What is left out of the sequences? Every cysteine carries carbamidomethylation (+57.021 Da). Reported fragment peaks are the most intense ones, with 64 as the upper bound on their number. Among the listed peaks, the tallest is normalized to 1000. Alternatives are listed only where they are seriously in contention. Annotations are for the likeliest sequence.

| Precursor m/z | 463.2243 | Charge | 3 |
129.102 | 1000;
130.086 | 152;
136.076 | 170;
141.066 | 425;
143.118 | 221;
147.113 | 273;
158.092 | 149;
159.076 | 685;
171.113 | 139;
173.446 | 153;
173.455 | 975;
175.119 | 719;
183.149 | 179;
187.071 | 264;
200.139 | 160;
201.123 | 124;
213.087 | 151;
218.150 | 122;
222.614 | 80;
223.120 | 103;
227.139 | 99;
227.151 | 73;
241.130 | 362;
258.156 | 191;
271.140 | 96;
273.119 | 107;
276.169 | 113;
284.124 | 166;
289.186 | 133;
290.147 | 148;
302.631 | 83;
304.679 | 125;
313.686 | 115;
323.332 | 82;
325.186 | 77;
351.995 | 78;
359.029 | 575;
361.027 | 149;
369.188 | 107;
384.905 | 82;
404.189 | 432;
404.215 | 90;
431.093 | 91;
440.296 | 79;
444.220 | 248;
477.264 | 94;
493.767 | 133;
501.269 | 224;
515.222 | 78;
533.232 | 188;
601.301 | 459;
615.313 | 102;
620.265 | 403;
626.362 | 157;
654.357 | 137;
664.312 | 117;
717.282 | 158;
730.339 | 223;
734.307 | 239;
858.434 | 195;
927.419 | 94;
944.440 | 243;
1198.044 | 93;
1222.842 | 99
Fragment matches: y1 = 175.119, y2 = 290.147, y3 = 404.189, y4 = 533.232, y5 = 620.265, y6 = 734.307, y8 = 944.440, y10++ = 601.301, b2 = 187.071, b4 = 444.220, b4++ = 222.614, b5++ = 271.140, b6 = 654.357, y1-NH3 = 158.092, y2-NH3 = 273.119, y4-H2O = 515.222, y6-NH3 = 717.282, y8-NH3 = 927.419, a2 = 159.076, a6 = 626.362, int. PIN = 325.186
Best candidate: GETRPINSENDR
Match confidence: 0.99
PTMs: none
Formula: C54H90N20O23
Calculated monoisotopic mass: 1386.6488 Da
Precursor mass error: +1.7 ppm
Intensity explained: 38%
Bond coverage: 9 of 11
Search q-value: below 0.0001
Observed mass: 1386.651 Da
Order not shown by the fragments: G1-E2, T3-R4

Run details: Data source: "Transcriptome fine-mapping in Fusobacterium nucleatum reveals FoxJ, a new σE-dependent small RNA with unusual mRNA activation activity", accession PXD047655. The sample was prepared from Fusobacterium nucleatum subsp. nucleatum ATCC 23726. The protease here was trypsin. Fragmentation by HCD; spectra measured on Orbitrap Fusion.